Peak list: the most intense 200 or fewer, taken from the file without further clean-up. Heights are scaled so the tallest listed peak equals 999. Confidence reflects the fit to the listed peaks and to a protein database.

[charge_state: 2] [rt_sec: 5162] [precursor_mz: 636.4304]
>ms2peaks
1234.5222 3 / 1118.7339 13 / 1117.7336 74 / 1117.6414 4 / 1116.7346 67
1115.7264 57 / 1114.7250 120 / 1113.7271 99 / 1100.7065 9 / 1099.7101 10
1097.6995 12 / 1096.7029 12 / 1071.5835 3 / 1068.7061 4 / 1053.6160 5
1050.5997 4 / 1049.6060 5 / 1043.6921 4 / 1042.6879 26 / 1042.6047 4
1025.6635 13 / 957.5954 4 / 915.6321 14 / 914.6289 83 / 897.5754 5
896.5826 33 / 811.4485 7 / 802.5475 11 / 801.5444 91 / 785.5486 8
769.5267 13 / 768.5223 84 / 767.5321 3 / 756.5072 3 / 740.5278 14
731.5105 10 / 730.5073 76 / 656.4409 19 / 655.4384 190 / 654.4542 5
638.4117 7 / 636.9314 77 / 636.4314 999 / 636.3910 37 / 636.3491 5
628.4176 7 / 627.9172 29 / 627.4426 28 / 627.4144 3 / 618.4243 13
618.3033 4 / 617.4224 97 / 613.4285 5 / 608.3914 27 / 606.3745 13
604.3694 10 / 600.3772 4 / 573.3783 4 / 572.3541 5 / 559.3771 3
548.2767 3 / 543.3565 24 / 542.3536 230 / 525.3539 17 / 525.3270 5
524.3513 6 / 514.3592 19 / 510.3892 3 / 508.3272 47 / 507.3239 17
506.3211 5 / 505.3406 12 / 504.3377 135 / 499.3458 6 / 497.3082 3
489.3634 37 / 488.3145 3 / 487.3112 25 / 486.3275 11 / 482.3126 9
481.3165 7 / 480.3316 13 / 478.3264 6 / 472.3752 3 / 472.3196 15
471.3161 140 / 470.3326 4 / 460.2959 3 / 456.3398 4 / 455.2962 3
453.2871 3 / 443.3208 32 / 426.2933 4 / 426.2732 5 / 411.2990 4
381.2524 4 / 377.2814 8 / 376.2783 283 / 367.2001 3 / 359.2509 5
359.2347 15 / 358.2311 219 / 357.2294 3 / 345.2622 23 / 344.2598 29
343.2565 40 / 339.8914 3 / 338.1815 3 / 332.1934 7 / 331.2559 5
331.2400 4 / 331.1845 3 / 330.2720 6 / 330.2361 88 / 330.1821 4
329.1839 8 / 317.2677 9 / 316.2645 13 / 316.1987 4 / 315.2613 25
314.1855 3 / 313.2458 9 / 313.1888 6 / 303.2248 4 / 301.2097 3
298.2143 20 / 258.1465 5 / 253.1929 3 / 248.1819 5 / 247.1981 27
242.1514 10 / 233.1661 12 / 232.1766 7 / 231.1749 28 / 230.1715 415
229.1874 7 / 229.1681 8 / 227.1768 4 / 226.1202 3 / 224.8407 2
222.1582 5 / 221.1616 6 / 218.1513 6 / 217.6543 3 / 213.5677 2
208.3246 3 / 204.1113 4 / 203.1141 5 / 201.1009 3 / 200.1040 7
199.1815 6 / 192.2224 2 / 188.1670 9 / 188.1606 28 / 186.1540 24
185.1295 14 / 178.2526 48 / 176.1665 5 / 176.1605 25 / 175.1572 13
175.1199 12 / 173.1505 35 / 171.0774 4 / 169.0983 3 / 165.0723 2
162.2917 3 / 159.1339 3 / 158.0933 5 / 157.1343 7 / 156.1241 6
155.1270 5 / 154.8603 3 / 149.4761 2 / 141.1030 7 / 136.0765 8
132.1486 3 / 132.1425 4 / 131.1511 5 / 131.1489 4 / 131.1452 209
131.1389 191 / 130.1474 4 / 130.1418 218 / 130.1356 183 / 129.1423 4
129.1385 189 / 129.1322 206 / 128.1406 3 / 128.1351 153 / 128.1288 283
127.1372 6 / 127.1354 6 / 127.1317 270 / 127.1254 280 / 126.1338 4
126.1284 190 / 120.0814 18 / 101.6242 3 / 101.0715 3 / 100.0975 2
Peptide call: (+229.16)-QLALIQK(+229.16)
Reliability: 99%
Not ruled out: -
Modifications: a TMT 6/10/11-plex tag on the N-terminus and a TMT 6/10/11-plex tag on K7; Formula: C53[13C]8H108N12[15N]2O14; Matched intensity: 80%; Bond coverage: 6 of 6; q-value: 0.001; Protein's organism: Desulfitobacterium hafniense; Measured neutral mass: 1270.846 Da
What each peak is: 376.2783 -> y1 | 504.3377 -> y2 | 617.4224 -> y3 | 730.5073 -> y4 | 801.5444 -> y5 | 914.6289 -> y6 | 358.2311 -> b1 | 471.3161 -> b2 | 542.3536 -> b3 | 655.4384 -> b4 | 768.5223 -> b5 | 896.5826 -> b6 | 359.2509 -> y1-NH3 | 486.3275 -> y2-H2O | 487.3112 -> y2-NH3 | 525.3270 -> b3-NH3 | 638.4117 -> b4-NH3 | 330.2361 -> a1 | 443.3208 -> a2 | 514.3592 -> a3 | 627.4426 -> a4 | 740.5278 -> a5 | 627.9172 -> prec-NH3²⁺ | 636.4314 -> prec²⁺ | 157.1343 -> int LA-CO | 185.1295 -> int LA | 199.1815 -> int LI-CO | 227.1768 -> int LI | 242.1514 -> int IQ | 298.2143 -> int LAL | 411.2990 -> int LALI | 426.2732 -> int ALIQ | 101.0715 -> Q immonium | 230.1715 -> intact tag | 126.1284 -> tag reporter | 126.1338 -> tag reporter | 127.1254 -> tag reporter | 127.1317 -> tag reporter | 127.1354 -> tag reporter | 127.1372 -> tag reporter | 128.1288 -> tag reporter | 128.1351 -> tag reporter | 128.1406 -> tag reporter | 129.1322 -> tag reporter | 129.1385 -> tag reporter | 129.1423 -> tag reporter | 130.1356 -> tag reporter | 130.1418 -> tag reporter | 130.1474 -> tag reporter | 131.1389 -> tag reporter | 131.1452 -> tag reporter | 131.1489 -> tag reporter | 131.1511 -> tag reporter | 231.1749 -> intact tag 13C | 232.1766 -> intact tag 13C2 | 331.2400 -> a1 13C | 359.2347 -> b1 13C | 377.2814 -> y1 13C | 472.3196 -> b2 13C | 488.3145 -> y2-NH3 13C | 505.3406 -> y2 13C | 543.3565 -> b3 13C | 618.4243 -> y3 13C | 628.4176 -> prec-NH3²⁺ 13C | 636.9314 -> prec²⁺ 13C | 656.4409 -> b4 13C | 731.5105 -> y4 13C | 769.5267 -> b5 13C | 802.5475 -> y5 13C | 915.6321 -> y6 13C

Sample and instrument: Sample origin: Desulfitobacterium hafniense DCB-2. The protease here was trypsin. Fragmentation by HCD; spectra measured on Orbitrap Fusion Lumos.